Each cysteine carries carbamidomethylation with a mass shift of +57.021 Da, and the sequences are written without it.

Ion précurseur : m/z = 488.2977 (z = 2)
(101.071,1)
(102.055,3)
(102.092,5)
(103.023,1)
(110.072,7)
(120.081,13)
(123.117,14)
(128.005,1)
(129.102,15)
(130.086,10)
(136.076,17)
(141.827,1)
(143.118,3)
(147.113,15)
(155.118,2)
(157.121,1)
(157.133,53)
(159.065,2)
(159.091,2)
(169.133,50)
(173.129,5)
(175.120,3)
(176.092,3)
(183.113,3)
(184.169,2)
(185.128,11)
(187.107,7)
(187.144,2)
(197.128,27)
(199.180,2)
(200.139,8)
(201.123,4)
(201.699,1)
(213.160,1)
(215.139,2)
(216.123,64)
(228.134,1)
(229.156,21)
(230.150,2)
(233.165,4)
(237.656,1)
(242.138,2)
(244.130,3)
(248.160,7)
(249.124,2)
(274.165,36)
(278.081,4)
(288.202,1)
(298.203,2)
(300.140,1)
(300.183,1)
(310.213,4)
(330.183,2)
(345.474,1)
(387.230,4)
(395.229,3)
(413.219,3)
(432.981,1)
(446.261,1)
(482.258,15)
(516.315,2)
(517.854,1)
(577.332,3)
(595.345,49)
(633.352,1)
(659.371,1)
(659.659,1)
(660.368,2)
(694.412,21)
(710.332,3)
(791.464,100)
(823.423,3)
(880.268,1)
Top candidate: AIPVLSFTK, very strong, 99%
Modifications: none
Formula: C47H78N10O12
Calculated monoisotopic mass: 974.5801 Da
Precursor error: +0.8 ppm
Share of listed intensity explained: 62%
Stretches of unproven order: A1-I2
Marked peaks:
791.46: y7
157.13: a2
169.13: int(PV-CO)
595.35: y5
197.13: int(PV)
694.41: y6
147.11: y1
129.10: y1-H2O
482.26: y4
120.08: immonium F
185.13: b2
130.09: y1-NH3
248.16: y2
173.13: int(LS-CO)
387.23: y7-H2O++
310.21: int(IPV)
201.12: int(LS)
395.23: y3
577.33: y5-H2O
183.11: int(LS-H2O)
249.12: int(FT)
230.15: y2-H2O
213.16: int(VL)

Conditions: The analysed material came from Danio rerio. The study tests how loss of Opa1, the gene behind autosomal optic atrophy, affects mitochondrial proteins in vivo, using zebrafish opa1 crispant larvae. Heads of opa1 crispant and buffer-injected control larvae at about 123 hours post fertilisation were compared by label-free proteomics. Digestion of the proteins employed trypsin. Analysis was carried out on Q Exactive. The peak lists were processed by MaxQuant, which moves fragments of known charge to their 1+ m/z.